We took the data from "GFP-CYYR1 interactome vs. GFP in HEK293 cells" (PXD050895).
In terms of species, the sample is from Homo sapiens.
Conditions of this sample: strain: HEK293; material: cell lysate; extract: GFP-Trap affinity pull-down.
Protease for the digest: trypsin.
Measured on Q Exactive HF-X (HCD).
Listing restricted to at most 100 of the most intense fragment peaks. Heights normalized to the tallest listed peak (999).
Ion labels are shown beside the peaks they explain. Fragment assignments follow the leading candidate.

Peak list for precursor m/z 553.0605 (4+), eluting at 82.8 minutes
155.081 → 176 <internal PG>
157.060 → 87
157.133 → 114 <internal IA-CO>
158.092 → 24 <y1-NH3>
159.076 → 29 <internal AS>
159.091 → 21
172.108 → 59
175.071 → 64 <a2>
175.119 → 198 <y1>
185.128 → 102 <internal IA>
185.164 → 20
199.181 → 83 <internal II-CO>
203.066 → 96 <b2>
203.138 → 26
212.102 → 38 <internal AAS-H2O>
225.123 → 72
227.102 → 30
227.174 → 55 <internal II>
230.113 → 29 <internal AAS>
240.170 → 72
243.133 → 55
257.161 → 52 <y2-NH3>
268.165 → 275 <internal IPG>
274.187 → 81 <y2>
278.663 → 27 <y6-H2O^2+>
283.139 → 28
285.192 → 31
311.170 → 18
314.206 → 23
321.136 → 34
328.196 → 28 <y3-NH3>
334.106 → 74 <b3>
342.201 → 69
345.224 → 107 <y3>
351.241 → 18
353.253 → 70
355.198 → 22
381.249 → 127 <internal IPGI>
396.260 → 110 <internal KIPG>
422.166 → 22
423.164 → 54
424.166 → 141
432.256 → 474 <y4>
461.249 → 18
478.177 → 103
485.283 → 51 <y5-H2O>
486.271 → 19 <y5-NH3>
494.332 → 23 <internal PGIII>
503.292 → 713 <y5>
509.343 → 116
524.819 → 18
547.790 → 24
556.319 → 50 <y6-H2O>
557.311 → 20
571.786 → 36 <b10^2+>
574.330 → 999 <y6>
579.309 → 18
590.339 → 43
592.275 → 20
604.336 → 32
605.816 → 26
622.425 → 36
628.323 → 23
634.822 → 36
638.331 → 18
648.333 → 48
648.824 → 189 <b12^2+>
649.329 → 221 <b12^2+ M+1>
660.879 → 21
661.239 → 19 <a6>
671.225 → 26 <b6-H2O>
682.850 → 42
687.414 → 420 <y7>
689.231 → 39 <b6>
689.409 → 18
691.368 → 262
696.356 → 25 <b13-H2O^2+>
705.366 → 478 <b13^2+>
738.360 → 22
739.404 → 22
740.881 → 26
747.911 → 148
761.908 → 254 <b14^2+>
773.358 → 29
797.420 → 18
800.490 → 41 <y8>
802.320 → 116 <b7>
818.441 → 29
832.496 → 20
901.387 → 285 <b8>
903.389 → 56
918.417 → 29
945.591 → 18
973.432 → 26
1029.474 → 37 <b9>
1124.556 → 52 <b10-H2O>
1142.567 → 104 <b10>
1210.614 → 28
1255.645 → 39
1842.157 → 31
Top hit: SDMMSHLVKIPGIIIAASAVR
Certainty: high, 99%
Modified residues: none
Intensity explained: 73%
Cleavages seen: 16 of 20
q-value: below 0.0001
Species: Homo sapiens
Residues whose order the peaks leave open: S1-D2, M4-H6, P11-G12